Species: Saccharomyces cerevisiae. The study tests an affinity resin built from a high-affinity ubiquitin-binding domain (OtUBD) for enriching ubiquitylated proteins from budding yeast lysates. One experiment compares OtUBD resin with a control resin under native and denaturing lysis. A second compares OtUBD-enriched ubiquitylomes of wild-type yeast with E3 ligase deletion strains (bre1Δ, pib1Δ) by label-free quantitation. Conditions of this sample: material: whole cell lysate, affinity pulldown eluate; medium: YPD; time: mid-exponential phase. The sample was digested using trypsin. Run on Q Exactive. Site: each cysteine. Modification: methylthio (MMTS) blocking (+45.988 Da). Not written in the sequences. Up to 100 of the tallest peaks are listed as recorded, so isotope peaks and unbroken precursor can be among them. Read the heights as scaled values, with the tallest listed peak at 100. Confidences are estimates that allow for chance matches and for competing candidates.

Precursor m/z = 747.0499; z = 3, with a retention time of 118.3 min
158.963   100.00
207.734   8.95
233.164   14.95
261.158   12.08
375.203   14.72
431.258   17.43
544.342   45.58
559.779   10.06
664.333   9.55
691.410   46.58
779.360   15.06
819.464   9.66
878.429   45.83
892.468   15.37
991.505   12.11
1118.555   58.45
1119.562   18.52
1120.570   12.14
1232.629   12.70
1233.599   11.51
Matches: no reliable match